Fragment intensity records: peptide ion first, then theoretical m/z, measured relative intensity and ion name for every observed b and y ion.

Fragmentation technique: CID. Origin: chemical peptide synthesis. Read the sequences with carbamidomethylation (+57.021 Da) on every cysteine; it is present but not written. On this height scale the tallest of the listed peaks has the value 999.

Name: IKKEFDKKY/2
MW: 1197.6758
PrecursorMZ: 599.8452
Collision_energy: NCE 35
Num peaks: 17
242.186 110 b2
310.176 190 y2
370.281 30 b3
438.271 430 y3
445.261 10 b7^2
479.256 90 y7^2
499.324 70 b4
509.308 999 b8^2
543.303 150 y8^2
553.298 30 y4
646.392 30 b5
700.366 80 y5
761.419 579 b6
829.409 140 y6
889.514 270 b7
957.504 360 y7
1017.609 20 b8

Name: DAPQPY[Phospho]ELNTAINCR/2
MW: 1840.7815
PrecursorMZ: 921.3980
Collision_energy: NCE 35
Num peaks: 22
335.150 10 y2
412.183 50 b4
424.706 10 y7^2
449.193 70 y3
562.277 50 y4
633.314 60 y5
715.810 220 y11^2
734.361 60 y6
752.265 30 b6
828.366 999 y13^2
848.404 100 y7
863.885 70 y14^2
881.308 40 b7
961.488 20 y8
994.392 40 b8
1090.531 30 y9
1108.435 40 b9
1209.482 30 b10
1280.520 30 b11
1393.604 70 b12
1430.613 430 y11
1507.646 20 b13

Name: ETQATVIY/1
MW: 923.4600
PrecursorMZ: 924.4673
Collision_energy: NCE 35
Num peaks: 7
430.193 31 b4
495.281 215 y4
531.241 61 b5
566.318 31 y5
630.309 845 b6
694.377 31 y6
743.393 999 b7

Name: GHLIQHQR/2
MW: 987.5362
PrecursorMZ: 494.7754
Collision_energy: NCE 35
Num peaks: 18
175.119 30 y1
195.088 240 b2
211.132 140 b4^2
284.651 20 y4^2
303.178 100 y2
308.172 350 b3
343.690 10 b6^2
397.735 80 y6^2
407.720 20 b7^2
421.256 130 b4
440.236 150 y3
466.265 999 y7^2
549.314 70 b5
568.295 270 y4
681.379 410 y5
686.373 80 b6
794.463 390 y6
814.432 30 b7

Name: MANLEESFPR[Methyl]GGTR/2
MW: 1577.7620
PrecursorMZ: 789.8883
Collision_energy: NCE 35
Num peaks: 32
276.167 70 y2
317.128 420 b3
333.188 80 y3
390.210 569 y4
402.727 210 y7^2
430.212 140 b4
446.243 899 y8^2
510.765 999 y9^2
559.254 140 b5
560.326 90 y5
575.286 340 y10^2
595.287 60 b10^2
623.798 70 b11^2
631.828 310 y11^2
652.309 60 b12^2
657.379 260 y6
688.297 420 b6
702.832 70 b13^2
724.368 260 y13^2
775.329 220 b7
804.448 70 y7
891.480 410 y8
922.398 100 b8
1019.450 20 b9
1020.522 120 y9
1149.565 140 y10
1189.567 380 b10
1246.589 70 b11
1262.649 50 y11
1303.610 90 b12
1376.692 60 y12
1404.658 270 b13

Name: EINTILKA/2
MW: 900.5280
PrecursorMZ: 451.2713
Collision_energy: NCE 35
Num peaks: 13
218.150 999 y2
243.134 132 b2
330.208 170 y6^2
331.234 867 y3
357.177 75 b3
386.750 57 y7^2
406.747 509 b7^2
444.318 509 y4
545.366 207 y5
571.309 94 b5
659.409 434 y6
684.393 245 b6
812.488 57 b7